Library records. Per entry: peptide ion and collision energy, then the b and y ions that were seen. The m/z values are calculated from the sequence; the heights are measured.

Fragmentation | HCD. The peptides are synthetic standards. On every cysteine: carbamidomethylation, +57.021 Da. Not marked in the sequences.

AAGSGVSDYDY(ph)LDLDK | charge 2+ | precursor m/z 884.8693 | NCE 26
(147.113 5) "y1", (262.140 5) "y2", (287.135 4) "b4", (344.156 5) "b5", (375.224 4) "y3", (443.225 20) "b6", (490.251 5) "y4", (603.335 4) "y5", (713.295 5) "y11^2", (785.321 7) "y13^2"
(813.832 22) "y14^2", (846.365 5) "y6", (961.391 15) "y7", (1124.455 24) "y8", (1239.482 25) "y9", (1326.514 100) "y10", (1425.582 8) "y11", (1482.604 14) "y12"

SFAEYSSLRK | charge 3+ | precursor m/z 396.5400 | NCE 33
(147.113 20) "y1", (235.108 20) "b2", (295.685 7) "y5^2", (303.214 7) "y2", (306.145 5) "b3", (377.216 32) "y6^2", (416.298 10) "y3", (441.738 7) "y7^2", (477.256 15) "y8^2", (503.330 41) "y4"
(590.362 100) "y5", (753.425 88) "y6", (882.468 15) "y7", (953.505 5) "y8"

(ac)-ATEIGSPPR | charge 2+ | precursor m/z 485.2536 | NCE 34
(175.119 16) "y1", (215.103 16) "b2", (272.172 4) "y2", (344.145 23) "b3", (369.224 26) "y3", (456.257 16) "y4", (513.278 100) "y5", (626.362 43) "y6", (755.405 8) "y7", (856.452 2) "y8"

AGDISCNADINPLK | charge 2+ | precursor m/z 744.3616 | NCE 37
(129.066 15) "b2", (147.113 14) "y1", (244.093 100) "b3", (260.197 10) "y2", (357.177 3) "b4", (357.250 64) "y3", (444.209 3) "b5", (471.293 31) "y4", (584.377 16) "y5", (699.404 11) "y6"
(770.441 9) "y7", (884.484 10) "y8", (904.346 1) "b9", (1044.514 8) "y9", (1131.546 19) "y10"

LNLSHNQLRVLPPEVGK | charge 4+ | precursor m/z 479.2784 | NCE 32
(147.113 85) "y1", (204.134 88) "y2", (228.134 60) "b2", (303.203 69) "y3", (313.679 16) "y6^2", (430.254 18) "b11^3", (432.245 23) "y4", (496.288 64) "y13^3", (525.298 85) "y14^3", (529.298 64) "y5"
(538.802 22) "b9^2", (554.348 10) "y10^2", (562.993 100) "y15^3", (588.336 70) "b10^2", (590.000 19) "b16^3", (601.008 97) "y16^3", (626.351 73) "y6", (644.878 78) "b11^2", (675.399 60) "y12^2", (693.404 16) "b12^2"
(743.928 47) "y13^2", (787.444 86) "y14^2", (1175.664 16) "b10"

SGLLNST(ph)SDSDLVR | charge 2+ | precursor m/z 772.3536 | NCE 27
(175.119 27) "y1", (258.145 100) "b3", (274.187 5) "y2", (371.229 27) "b4", (387.271 8) "y3", (485.272 14) "b5", (572.304 13) "b6", (589.330 19) "y5", (643.785 44) "y11^2", (700.327 12) "y12^2"
(704.357 24) "y6", (791.389 46) "y7", (1059.435 35) "y9", (1173.478 68) "y10", (1286.562 15) "y11"

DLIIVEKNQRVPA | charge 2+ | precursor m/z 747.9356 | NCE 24
(229.118 25) "b2", (286.176 4) "y3", (342.202 57) "b3", (406.741 1) "y7^2", (442.277 7) "y4", (455.286 32) "b4", (471.262 3) "y8^2", (520.796 12) "y9^2", (554.355 14) "b5", (570.336 8) "y5"
(577.338 37) "y10^2", (605.351 24) "b10^2", (633.880 20) "y11^2", (654.885 100) "b11^2", (683.397 8) "b6", (684.379 25) "y6", (690.422 13) "y12^2", (703.412 7) "b12^2", (812.474 22) "y7", (925.535 2) "b8"
(941.516 33) "y8", (1040.585 35) "y9", (1053.594 3) "b9", (1153.669 18) "y10", (1209.695 2) "b10", (1266.753 2) "y11", (1308.763 10) "b11"

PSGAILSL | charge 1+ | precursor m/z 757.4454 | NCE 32
(185.092 5) "b2", (219.134 3) "y2", (242.114 15) "b3", (313.151 100) "b4", (332.218 2) "y3", (426.235 72) "b5", (539.319 24) "b6", (626.351 7) "b7"